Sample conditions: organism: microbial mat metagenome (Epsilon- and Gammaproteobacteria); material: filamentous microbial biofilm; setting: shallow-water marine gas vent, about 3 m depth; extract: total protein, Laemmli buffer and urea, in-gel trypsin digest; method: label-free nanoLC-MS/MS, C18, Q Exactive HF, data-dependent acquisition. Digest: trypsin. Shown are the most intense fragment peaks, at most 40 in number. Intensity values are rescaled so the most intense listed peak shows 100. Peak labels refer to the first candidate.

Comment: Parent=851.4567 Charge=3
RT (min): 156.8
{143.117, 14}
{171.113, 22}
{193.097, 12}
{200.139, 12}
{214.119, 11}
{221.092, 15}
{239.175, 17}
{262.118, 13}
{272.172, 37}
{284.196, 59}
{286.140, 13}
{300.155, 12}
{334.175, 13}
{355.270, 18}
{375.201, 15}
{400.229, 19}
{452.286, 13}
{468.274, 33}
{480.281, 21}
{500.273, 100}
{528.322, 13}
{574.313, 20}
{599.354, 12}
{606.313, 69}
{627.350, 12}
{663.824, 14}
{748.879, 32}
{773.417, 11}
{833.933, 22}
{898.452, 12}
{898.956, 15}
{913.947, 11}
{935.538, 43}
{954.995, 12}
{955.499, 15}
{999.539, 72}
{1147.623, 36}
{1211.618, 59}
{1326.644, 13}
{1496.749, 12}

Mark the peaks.
ion	m/z
y2 +PR	272.172
y3 +Q	400.229
y4 +K	528.322
y8	999.539
y8(2+)	500.273
y10 +PD	1211.618
y10(2+)	606.313
y11 +D	1326.644
y11(2+)	663.824
y13 +GI	1496.749
y13(2+)	748.879
y15(2+) +GI	833.933
y16(2+) +E	898.452
y17(2+) +L	954.995
b2 +IG	171.113
b3 +L	284.196
y8-64	935.538
y8-64(2+)	468.274
y10-64	1147.623
y10-64(2+)	574.313
b5-17	480.281
b6-17	627.350
a2	143.117
internal-VN	214.119
internal-NF	262.118
internal-GID	286.140
internal-LEG	300.155
internal-NFL	375.201
y16(2+) iso1	898.956
y17(2+) iso1	955.499

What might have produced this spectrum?
IGLVNFLEGIGIDPDPNM[Oxidation]IKQPR
Estimated confidence: near certain, 99%
Close rivals: none in contention

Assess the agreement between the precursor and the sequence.
Calculated m/z 851.4562 implies an error of +0.6 ppm.

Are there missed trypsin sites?
1 altogether: after K20.

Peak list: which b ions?
b2 and b3.

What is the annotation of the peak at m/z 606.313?
The signal at m/z 606.313 corresponds to y10(2+), namely the last 10 residues (PDPNMIKQPR), charge 2+.